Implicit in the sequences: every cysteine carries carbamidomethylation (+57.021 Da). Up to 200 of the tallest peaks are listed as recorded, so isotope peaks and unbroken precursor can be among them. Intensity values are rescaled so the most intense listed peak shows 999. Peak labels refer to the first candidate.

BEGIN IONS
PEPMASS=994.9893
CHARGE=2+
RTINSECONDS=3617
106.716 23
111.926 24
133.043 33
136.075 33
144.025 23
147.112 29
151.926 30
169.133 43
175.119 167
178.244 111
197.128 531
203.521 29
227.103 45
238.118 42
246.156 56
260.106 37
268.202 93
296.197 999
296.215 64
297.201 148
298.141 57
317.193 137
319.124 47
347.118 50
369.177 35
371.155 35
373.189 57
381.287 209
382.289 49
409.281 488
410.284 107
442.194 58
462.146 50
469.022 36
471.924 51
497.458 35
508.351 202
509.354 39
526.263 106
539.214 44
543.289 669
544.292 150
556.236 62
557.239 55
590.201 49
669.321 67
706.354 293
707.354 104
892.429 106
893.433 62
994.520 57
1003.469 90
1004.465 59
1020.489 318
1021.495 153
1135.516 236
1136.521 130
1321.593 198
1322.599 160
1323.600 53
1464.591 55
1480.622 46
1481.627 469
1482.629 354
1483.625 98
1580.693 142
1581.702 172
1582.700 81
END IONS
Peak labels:
m/z 133.043: Imm-C(cam)
m/z 136.075: Imm-Y
m/z 169.133: a2
m/z 175.119: y1
m/z 197.128: b2
m/z 227.103: int PE
m/z 246.156: y2
m/z 260.106: int VC
m/z 268.202: a3
m/z 296.197: b3
m/z 297.201: b3 M+1
m/z 298.141: int PEA
m/z 317.193: y3
m/z 319.124: int CW-28
m/z 347.118: int CW
m/z 369.177: int PEAA
m/z 373.189: int LVC
m/z 381.287: a4
m/z 382.289: a4 M+1
m/z 409.281: b4
m/z 410.284: b4 M+1
m/z 462.146: int CWD
m/z 508.351: b5
m/z 509.354: b5 M+1
m/z 526.263: y5-17
m/z 543.289: y5
m/z 544.292: y5 M+1
m/z 590.201: int CWDQ
m/z 706.354: y6
m/z 707.354: y6 M+1
m/z 892.429: y7
m/z 893.433: y7 M+1
m/z 1003.469: y8-17
m/z 1004.465: y8-17 M+1
m/z 1020.489: y8
m/z 1021.495: y8 M+1
m/z 1135.516: y9
m/z 1136.521: y9 M+1
m/z 1321.593: y10
m/z 1322.599: y10 M+1
m/z 1323.600: y10 M+2
m/z 1464.591: y11-17
m/z 1481.627: y11
m/z 1482.629: y11 M+1
m/z 1483.625: y11 M+2
m/z 1580.693: y12
m/z 1581.702: y12 M+1
m/z 1582.700: y12 M+2
Best hit: (+26)-LGVLVCWDQWYPEAAR - 0.90
Calculated monoisotopic mass: 1987.9615 Da
Precursor mass error: +1.3 ppm
Backbone bonds with an ion: 13 of 15
Neutral mass: 1987.964 Da
Residues whose order the peaks leave open: L1-G2, P12-E13

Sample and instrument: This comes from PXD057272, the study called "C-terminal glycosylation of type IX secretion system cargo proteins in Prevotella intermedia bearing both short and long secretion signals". The biological material was derived from Prevotella intermedia ATCC 25611 = DSM 20706. Experimental condition: strain: ATCC 25611; medium: brain-heart infusion and tryptic soy broth with hemin, vitamin K and cysteine; time: 24 h growth. Protease for the digest: trypsin. Measured on Orbitrap Fusion Lumos.